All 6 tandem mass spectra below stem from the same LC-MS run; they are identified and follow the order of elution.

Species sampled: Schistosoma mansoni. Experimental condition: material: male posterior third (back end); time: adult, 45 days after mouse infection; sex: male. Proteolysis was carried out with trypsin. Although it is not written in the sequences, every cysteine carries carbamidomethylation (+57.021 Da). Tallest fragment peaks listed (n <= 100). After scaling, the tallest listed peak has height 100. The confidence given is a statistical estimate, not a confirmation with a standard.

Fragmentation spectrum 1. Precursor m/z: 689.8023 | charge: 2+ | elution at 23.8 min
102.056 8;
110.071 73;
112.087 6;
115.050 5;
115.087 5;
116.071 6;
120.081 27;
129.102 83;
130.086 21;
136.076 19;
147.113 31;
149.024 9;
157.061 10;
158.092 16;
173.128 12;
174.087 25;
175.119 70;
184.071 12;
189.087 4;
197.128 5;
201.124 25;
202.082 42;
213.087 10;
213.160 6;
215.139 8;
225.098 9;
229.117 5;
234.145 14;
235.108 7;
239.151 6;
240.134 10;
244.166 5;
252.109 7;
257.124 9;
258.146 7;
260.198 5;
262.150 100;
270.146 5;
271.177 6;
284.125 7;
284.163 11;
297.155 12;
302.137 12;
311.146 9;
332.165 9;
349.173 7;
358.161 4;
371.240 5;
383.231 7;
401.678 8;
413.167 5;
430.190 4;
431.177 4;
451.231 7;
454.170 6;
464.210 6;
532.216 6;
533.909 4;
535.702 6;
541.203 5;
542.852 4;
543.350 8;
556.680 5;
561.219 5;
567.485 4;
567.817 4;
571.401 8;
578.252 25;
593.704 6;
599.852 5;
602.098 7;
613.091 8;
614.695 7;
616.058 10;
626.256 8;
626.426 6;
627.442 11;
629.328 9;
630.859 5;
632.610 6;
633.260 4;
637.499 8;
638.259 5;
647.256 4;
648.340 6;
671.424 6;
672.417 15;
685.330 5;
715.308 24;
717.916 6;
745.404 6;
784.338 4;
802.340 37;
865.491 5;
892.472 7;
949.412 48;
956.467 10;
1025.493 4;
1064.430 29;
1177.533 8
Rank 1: NSIDFSHNSDSR
ID confidence: 0.99
Not ruled out: nothing close
Formula: C55H83N19O23
Matched intensity: 52%
Bonds covered: 9 of 11
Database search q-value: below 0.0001
Annotated peaks:
ion	m/z
immonium H	110.071
immonium R-NH3	112.087
immonium F	120.081
y1-NH3	158.092
int SI-CO	173.128
a2	174.087
y1	175.119
b2-H2O	184.071
int SI	201.124
b2	202.082
int SH	225.098
int ID	229.117
int FS	235.108
int HN	252.109
y2	262.150
b3-H2O	297.155
y6++	358.161
y7++	401.678
b4-NH3	413.167
b4	430.190
int HNSD	454.170
y4	464.210
y5-NH3	561.219
y5	578.252
b6-NH3	647.256
y6	715.308
b7-NH3	784.338
y7	802.340
y8	949.412
y9	1064.430
y10	1177.533

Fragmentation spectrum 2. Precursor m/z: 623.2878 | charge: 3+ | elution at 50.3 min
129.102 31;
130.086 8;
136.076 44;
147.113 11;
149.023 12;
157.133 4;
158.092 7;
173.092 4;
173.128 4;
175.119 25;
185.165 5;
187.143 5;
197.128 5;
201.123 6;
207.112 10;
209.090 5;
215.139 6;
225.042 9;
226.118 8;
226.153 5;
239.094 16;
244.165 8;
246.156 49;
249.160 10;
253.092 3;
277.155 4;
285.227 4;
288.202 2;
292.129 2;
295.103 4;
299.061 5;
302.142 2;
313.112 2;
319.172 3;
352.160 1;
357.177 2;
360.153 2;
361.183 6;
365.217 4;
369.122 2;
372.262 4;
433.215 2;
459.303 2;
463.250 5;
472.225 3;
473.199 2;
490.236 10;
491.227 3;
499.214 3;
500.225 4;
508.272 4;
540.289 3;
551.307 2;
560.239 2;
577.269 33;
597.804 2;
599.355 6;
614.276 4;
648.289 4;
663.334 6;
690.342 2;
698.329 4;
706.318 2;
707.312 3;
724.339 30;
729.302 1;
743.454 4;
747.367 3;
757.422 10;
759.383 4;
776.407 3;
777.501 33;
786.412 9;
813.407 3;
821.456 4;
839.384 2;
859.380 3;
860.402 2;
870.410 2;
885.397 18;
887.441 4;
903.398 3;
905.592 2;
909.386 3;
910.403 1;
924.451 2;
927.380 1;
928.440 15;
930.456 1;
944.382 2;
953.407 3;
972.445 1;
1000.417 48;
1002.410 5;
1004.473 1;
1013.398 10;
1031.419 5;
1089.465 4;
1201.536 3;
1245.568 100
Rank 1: AGYAHNNTDSLFSGNSGR
ID confidence: 0.90
Not ruled out: nothing close
Formula: C77H114N26O29
Matched intensity: 24%
Bonds covered: 10 of 17
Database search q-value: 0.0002
Annotated peaks:
ion	m/z
immonium Y	136.076
y1-NH3	158.092
y1	175.119
b3	292.129
y3-NH3	302.142
y3	319.172
y4	433.215
y5-H2O	472.225
y5	490.236
b5	500.225
y6-NH3	560.239
y6	577.269
y7-NH3	707.312
y7	724.339
y9	924.451
b9	944.382
b10-H2O	1013.398
b10	1031.419

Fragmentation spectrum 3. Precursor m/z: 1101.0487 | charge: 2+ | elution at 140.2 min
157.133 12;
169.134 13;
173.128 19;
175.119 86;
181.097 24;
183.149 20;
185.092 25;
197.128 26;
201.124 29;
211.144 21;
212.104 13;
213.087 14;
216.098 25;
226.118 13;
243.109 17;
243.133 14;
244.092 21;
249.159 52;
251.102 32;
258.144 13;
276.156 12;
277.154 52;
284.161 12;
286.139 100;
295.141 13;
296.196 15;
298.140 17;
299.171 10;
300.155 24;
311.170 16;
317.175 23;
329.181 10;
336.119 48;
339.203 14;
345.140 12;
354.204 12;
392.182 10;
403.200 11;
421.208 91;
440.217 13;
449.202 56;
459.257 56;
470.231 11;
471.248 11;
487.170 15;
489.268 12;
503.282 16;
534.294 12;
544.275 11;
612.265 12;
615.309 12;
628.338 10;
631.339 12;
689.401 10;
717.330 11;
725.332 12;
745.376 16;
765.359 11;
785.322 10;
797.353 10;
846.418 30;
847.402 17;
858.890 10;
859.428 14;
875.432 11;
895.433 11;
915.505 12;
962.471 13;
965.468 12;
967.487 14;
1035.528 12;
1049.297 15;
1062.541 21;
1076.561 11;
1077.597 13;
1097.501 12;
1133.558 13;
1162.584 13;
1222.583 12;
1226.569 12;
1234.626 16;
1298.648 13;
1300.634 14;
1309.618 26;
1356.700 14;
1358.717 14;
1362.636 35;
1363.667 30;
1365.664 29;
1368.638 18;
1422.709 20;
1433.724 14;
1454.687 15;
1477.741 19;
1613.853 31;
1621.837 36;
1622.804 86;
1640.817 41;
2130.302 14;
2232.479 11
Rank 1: LGDYIYIETSSLTNQNIEK
ID confidence: 0.99
Not ruled out: nothing close
Formula: C97H153N23O35
Matched intensity: 28%
Bonds covered: 8 of 18
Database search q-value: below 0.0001
Annotated peaks:
ion	m/z
a3	258.144
y2	276.156
b3	286.139
int LTN-H2O	311.170
int LTN	329.181
int GDY	336.119
int DYI	392.182
a4	421.208
int YIY	440.217
b4	449.202
int NQNI	470.231
y4	503.282
b5-H2O	544.275
y5	631.339
y6	745.376
b8	967.487
y11	1234.626
y12	1363.667
y14-NH3	1622.804

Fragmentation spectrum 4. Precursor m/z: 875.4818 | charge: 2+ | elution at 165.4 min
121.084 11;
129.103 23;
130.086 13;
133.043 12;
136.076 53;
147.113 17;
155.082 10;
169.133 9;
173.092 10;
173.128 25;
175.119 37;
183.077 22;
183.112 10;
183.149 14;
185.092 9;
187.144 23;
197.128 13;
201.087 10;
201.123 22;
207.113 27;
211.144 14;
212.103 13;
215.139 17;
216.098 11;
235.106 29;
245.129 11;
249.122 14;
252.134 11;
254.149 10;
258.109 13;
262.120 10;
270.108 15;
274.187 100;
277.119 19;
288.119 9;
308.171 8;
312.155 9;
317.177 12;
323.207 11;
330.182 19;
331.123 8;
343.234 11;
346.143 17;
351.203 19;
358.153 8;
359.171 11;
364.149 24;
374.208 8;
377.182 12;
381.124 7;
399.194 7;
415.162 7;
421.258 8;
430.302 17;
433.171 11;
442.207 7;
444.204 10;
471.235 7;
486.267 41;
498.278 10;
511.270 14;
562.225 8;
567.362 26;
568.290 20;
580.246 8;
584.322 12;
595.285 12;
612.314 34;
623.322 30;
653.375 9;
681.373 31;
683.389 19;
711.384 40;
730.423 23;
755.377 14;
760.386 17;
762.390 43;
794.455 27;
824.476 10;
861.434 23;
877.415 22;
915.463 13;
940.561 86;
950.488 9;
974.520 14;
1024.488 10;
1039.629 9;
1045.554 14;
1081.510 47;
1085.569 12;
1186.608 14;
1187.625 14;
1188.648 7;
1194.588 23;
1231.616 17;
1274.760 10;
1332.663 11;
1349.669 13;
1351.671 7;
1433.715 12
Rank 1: ISFESFVPIYHGLLK
ID confidence: 0.99
Not ruled out: nothing close
Formula: C86H128N18O21
Matched intensity: 19%
Bonds covered: 7 of 14
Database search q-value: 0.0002
Annotated peaks:
ion	m/z
y1-H2O	129.103
y1-NH3	130.086
immonium Y	136.076
y1	147.113
a2	173.128
b2-H2O	183.112
b2	201.123
b3-H2O	330.182
y4	430.302
y5	567.362
y6	730.423
y8	940.561
y9	1039.629

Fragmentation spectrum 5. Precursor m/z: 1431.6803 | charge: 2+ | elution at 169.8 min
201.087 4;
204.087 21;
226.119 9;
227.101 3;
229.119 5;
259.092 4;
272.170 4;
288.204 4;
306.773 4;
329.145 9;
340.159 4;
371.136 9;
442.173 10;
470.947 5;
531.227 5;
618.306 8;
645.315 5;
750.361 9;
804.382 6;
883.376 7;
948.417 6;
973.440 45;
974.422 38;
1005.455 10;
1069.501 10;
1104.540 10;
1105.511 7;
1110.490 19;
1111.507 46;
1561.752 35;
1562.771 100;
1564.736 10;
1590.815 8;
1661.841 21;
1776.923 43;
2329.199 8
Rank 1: EAMGAAEQWLDVPQLIHPEEMTNPR
ID confidence: 0.90
Not ruled out: nothing close
Formula: C124H192N34O40S2
Matched intensity: 34%
Bonds covered: 8 of 24
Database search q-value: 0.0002
Annotated peaks:
ion	m/z
b2	201.087
y2	272.170
int AEQ	329.145
b4-H2O	371.136
b5-H2O	442.173
b6	531.227
y5	618.306
y8	973.440
b9	974.422
y9	1110.490
y13	1561.752

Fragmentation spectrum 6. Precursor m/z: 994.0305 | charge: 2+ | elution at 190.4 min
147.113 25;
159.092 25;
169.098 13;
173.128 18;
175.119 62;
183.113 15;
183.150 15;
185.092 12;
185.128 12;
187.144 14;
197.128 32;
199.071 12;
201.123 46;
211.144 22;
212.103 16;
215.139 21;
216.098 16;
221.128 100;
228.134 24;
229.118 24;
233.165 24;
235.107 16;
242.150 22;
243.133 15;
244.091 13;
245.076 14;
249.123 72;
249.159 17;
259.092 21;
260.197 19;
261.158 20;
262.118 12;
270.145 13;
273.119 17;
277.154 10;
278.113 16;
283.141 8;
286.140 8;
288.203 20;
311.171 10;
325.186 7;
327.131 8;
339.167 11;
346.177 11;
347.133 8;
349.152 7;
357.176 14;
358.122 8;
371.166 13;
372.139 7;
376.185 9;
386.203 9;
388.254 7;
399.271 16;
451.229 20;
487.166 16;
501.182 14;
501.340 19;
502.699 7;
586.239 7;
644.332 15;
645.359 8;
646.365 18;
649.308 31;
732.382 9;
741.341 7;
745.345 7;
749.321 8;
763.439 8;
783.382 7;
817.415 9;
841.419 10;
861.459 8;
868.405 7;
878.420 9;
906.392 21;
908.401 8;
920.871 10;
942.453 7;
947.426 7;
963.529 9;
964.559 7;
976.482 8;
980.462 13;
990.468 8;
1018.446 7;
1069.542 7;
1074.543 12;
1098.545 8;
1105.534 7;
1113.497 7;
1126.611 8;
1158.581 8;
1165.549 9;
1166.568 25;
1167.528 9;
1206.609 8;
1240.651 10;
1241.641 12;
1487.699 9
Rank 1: TFLSGQINYSLFDLQLK
ID confidence: 0.99
Not ruled out: nothing close
Formula: C93H143N21O27
Matched intensity: 19%
Bonds covered: 8 of 16
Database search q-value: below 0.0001
Annotated peaks:
ion	m/z
y1	147.113
a2	221.128
b2	249.123
y2	260.197
y3	388.254
y4	501.340
y6	763.439
b8	861.459
y9	1126.611
b11-H2O	1206.609
y10	1240.651